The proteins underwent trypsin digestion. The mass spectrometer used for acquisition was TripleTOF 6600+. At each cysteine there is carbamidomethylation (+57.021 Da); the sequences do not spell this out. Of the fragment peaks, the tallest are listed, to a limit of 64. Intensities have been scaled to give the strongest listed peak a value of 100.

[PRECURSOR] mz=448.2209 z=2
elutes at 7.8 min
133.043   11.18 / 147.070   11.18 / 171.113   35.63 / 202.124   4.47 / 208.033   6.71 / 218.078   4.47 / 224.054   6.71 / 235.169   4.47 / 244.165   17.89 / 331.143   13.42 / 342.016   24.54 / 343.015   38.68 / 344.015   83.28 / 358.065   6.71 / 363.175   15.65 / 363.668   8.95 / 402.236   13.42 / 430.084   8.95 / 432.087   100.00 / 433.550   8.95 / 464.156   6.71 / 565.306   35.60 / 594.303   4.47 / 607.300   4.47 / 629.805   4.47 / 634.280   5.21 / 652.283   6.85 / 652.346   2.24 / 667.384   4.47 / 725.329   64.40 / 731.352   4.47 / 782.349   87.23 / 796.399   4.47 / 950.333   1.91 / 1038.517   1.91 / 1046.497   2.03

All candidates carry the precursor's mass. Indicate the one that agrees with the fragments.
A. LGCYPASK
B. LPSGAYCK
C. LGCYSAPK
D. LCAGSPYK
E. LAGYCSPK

C, LGCYSAPK. How many b and y ions does each candidate match? 7 for A, 1 for B, 9 for C, 1 for D and 3 for E.

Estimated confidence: secure, 99%
Labelled peaks:
133.043  immonium C(cam)
171.113  b2
244.165  y2
331.143  b3
363.175  y6 2+
402.236  y4
565.306  y5
652.283  b6
725.329  y6
782.349  y7